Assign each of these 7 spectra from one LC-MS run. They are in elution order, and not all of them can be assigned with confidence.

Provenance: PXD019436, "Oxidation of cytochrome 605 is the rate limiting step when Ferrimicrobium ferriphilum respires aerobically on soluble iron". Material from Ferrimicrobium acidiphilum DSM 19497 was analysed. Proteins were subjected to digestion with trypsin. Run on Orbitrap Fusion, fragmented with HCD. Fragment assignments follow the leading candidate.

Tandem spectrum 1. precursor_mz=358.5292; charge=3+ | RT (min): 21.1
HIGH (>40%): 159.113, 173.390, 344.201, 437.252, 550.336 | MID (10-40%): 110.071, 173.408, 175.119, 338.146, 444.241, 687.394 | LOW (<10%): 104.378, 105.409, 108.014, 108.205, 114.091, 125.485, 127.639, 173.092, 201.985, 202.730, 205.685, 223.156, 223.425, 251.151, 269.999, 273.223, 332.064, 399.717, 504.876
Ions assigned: {"y1 +R": 175.12, "y3 +VY": 437.25, "y4 +I": 550.34, "y5 +H": 687.39, "y5^2": 344.20, "y7^2 +AE": 444.24, "y6-H2O^2": 399.72, "a2": 159.11, "internal HI-CO": 223.16, "internal HI": 251.15, "internal AEH": 338.15, "imm(H)": 110.07}
Best hit: SVAEHIVYR, 0.99

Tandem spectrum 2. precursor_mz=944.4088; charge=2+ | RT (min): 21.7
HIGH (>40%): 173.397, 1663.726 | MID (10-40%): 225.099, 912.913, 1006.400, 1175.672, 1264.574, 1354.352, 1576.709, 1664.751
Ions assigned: {"y13": 1576.71, "y14 +S": 1663.73, "b2 +SH": 225.10, "b9": 1006.40, "y11-CH4SO": 1264.57}
Best hit: SHSFTTGQC[Carbamidomethyl]PVM[Oxidation]SYNR, 0.60

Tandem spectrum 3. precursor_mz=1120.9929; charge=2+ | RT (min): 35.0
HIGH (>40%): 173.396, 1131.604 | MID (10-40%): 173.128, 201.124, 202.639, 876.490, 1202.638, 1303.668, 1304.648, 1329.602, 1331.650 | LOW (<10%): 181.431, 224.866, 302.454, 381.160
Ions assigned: {"y8": 876.49, "y11 +PSA": 1131.60, "y12 +A": 1202.64, "y13 +T": 1303.67}
Best hit: WNDEM[Oxidation]MDTAPSATSELSALR, 0.30 or WNDEMM[Oxidation]DTAPSATSELSALR, 0.30
These differ only in where the modification sits.

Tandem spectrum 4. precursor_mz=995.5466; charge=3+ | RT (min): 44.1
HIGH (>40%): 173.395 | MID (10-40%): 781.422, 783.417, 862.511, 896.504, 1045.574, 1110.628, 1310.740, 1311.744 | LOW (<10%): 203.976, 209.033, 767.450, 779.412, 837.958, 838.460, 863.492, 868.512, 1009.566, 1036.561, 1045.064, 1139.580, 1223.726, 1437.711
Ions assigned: {"y8": 862.51, "y9 +F": 1009.57, "y10 +T": 1110.63, "y11 +L": 1223.73, "y12 +S": 1310.74, "y20^2": 1045.06, "b7": 783.42, "b8 +L": 896.50, "b15^2": 781.42, "b16^2 +I": 837.96, "y20-NH3^2": 1036.56, "a8": 868.51, "b16^2 M+1": 838.46, "y20^2 M+1": 1045.57, "y12 M+1": 1311.74}
Best hit: IHFNTAVLPSGPVNNISLTFPVAYAITK, 0.90

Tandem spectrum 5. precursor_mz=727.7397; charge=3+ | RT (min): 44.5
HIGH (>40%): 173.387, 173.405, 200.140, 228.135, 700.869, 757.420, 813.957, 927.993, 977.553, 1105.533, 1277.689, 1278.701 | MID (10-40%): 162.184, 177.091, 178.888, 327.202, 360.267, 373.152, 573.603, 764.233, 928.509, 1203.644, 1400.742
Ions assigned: {"y13": 1400.74, "y13^2": 700.87, "y14^2 +L": 757.42, "y15^2 +I": 813.96, "y17^2 +DI": 927.99, "y18^2 +V": 977.55, "b2 +NL": 228.14, "b3 +V": 327.20, "a2": 200.14}
Best hit: NLVDIILTNNGFSVHNLGIK, 0.90

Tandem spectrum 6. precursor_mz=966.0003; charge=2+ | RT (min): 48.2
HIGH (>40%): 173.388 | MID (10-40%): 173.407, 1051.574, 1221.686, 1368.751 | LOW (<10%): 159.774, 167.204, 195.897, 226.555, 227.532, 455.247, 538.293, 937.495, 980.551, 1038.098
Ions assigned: {"y4": 538.29, "y8": 980.55, "y9 +A": 1051.57, "y11 +GI": 1221.69, "y12 +F": 1368.75}
Best hit: SSQM[Oxidation]IFGIAETIVYLSR, 0.90

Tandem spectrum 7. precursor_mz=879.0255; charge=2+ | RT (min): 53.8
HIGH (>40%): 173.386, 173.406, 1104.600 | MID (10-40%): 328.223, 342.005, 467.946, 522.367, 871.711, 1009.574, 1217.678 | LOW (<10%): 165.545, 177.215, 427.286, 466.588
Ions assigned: {"y10": 1104.60, "y11 +I": 1217.68, "b3 +TLL": 328.22, "b4 +V": 427.29, "b5-H2O": 522.37}
Best hit: TLLVLIGEVLTTTDIR, 0.90